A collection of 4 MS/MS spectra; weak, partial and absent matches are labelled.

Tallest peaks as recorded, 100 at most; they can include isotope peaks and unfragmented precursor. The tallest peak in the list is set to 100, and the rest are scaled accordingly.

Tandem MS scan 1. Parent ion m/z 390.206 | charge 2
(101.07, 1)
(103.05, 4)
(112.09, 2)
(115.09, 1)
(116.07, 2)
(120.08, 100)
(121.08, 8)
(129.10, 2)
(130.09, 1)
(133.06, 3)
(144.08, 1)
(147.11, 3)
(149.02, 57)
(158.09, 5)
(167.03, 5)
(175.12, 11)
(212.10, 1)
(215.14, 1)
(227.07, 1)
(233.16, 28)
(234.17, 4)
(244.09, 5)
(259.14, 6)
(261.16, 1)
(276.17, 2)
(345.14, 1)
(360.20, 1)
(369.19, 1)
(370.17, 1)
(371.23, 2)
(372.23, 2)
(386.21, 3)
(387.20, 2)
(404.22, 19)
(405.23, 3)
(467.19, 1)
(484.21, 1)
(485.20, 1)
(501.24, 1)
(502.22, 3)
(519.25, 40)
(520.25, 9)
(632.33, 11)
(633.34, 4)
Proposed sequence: FISNGNK [very likely]
Interpreted peaks: [(120.08, "imm F"), (121.08, "imm F M+1"), (129.10, "y1-H2O"), (130.09, "y1-NH3"), (147.11, "y1"), (233.16, "a2"), (234.17, "a2 M+1"), (261.16, "b2"), (501.24, "b5-H2O"), (502.22, "b5-NH3"), (519.25, "b5"), (520.25, "b5 M+1"), (632.33, "y6"), (633.34, "y6 M+1")]

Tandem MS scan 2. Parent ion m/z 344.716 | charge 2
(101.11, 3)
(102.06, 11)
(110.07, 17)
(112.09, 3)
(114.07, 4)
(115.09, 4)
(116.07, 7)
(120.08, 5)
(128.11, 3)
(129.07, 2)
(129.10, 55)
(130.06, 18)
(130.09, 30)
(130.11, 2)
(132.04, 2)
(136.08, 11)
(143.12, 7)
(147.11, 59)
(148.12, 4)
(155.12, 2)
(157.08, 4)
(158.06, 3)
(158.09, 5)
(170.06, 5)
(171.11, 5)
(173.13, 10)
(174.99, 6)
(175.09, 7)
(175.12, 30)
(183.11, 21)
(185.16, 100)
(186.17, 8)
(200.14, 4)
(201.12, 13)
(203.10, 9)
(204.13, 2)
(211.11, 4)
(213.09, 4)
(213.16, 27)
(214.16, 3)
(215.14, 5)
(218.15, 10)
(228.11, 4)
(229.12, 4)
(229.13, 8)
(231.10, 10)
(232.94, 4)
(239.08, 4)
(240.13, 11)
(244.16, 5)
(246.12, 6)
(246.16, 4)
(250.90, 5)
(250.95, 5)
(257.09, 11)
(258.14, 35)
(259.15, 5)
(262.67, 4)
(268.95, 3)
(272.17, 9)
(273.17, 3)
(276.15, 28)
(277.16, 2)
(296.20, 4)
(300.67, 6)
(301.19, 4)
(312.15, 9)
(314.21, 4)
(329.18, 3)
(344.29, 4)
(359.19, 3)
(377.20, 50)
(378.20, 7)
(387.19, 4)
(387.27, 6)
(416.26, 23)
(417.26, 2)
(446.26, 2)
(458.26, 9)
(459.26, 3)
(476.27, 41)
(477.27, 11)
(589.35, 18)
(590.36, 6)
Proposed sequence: VIAVSSL [long shot] / VLAVSSL [long shot]
The I/L forms fit the peaks equally well.
Interpreted peaks under the best match: [(185.16, "a2"), (186.17, "a2 M+1"), (201.12, "y2-H2O"), (213.16, "b2"), (214.16, "b2 M+1"), (240.13, "AVS-H2O internal"), (258.14, "AVS internal"), (259.15, "AVS internal M+1"), (458.26, "y5-H2O"), (459.26, "y5-H2O M+1"), (476.27, "y5"), (477.27, "y5 M+1"), (589.35, "y6"), (590.36, "y6 M+1")]

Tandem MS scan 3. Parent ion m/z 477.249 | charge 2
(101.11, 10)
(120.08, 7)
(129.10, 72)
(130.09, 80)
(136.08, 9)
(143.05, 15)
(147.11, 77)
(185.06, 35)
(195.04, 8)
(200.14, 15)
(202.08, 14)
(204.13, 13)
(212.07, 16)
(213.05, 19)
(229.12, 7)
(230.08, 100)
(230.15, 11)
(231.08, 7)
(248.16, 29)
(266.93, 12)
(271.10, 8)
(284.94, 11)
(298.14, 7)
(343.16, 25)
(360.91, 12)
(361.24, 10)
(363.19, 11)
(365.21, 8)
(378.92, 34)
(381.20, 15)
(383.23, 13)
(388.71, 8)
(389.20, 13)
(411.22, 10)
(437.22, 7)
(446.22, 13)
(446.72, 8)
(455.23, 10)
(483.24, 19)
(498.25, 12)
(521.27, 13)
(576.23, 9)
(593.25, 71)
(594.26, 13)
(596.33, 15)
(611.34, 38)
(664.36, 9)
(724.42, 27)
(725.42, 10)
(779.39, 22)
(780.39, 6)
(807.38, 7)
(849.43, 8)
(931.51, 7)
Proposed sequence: DNLYSLTK [near certain]
Interpreted peaks: [(101.11, "imm K"), (129.10, "y1-H2O"), (130.09, "y1-NH3"), (136.08, "imm Y"), (147.11, "y1"), (202.08, "a2"), (212.07, "b2-H2O"), (213.05, "b2-NH3"), (230.08, "b2"), (230.15, "y2-H2O"), (231.08, "b2 M+1"), (248.16, "y2"), (343.16, "b3"), (361.24, "y3"), (411.22, "y7-NH3^2"), (576.23, "b5-NH3"), (593.25, "b5"), (594.26, "b5 M+1"), (611.34, "y5"), (724.42, "y6"), (725.42, "y6 M+1"), (779.39, "a7"), (780.39, "a7 M+1"), (807.38, "b7")]

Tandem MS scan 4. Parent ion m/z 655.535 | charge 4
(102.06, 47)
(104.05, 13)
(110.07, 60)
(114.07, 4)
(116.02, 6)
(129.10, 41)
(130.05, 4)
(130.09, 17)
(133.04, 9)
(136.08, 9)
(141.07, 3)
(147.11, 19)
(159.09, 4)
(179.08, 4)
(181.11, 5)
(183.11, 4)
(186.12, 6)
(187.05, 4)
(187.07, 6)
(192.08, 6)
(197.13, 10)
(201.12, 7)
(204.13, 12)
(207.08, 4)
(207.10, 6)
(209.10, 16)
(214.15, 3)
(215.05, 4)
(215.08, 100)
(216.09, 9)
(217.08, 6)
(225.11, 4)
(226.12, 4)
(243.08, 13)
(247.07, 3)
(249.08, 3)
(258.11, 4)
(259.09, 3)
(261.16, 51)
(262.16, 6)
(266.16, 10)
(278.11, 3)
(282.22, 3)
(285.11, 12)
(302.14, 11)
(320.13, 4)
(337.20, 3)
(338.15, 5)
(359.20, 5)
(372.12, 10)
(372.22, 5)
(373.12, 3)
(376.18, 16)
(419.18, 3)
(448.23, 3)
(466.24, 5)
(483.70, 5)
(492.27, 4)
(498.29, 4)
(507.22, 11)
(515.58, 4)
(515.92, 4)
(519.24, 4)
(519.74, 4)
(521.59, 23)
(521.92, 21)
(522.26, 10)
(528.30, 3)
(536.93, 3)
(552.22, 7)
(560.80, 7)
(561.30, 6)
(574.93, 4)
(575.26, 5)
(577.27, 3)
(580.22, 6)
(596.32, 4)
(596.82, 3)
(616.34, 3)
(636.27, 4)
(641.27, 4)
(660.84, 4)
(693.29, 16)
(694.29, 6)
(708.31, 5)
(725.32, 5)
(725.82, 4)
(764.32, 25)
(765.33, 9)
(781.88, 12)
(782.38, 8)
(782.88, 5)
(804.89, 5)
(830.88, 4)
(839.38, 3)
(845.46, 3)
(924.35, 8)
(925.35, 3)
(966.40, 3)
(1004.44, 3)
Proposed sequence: EEESKSNNYEKSEFNNNNNSNK [long shot]
Interpreted peaks: [(102.06, "a1"), (129.10, "y1-H2O"), (130.09, "y1-NH3"), (136.08, "imm Y"), (147.11, "y1"), (259.09, "b2"), (261.16, "y2"), (262.16, "y2 M+1"), (641.27, "y11^2")]

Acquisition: Proteins were proteolysed with trypsin.